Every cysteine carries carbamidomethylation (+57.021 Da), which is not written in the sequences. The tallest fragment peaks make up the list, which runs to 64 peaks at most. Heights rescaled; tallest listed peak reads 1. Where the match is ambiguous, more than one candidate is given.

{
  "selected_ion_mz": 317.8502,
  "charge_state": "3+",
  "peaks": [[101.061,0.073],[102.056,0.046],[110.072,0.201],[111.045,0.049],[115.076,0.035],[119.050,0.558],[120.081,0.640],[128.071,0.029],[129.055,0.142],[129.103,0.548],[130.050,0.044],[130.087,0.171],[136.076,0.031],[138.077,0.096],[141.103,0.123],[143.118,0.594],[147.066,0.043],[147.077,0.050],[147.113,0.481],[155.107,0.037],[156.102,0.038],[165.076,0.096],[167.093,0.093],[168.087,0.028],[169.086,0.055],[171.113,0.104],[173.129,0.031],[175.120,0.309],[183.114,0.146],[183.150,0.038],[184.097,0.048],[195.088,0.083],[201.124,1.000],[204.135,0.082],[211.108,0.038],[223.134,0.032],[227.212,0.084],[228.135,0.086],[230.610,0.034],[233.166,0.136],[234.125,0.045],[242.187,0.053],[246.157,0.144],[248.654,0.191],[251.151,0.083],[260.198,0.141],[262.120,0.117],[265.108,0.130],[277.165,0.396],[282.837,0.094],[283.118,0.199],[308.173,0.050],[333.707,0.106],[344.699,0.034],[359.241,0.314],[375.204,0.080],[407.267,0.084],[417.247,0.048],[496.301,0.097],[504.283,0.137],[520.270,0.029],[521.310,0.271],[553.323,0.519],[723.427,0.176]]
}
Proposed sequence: DLGLGHLAR
Certainty: 0.99
Modified residues: none | Formula: C41H70N14O12 | Calculated monoisotopic mass: 950.5298 Da | Share of listed intensity explained: 36% | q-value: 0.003 | From protein: RRP12-like protein (Rrp12, Q6P5B0) | Protein positions: 408-416 | Taxon: Mus musculus
Labelled peaks: y1 at 175.120 | y2 at 246.157 | y3 at 359.241 | y4 at 496.301 | y4²⁺ at 248.654 | y5 at 553.323 | y5²⁺ at 277.165 | y6²⁺ at 333.707 | y7 at 723.427 | b2-H2O at 211.108 | a2 at 201.124 | int(GLG) at 228.135 | int(LGH) at 308.173 | imm H at 110.072

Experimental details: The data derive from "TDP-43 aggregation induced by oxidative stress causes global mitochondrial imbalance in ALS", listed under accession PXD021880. Sample source (organism): Mus musculus. Digestion: trypsin. Instrument = Q Exactive HF. These are deconvoluted peaks, so an ion of higher charge, the precursor included, can appear at its 1+ m/z.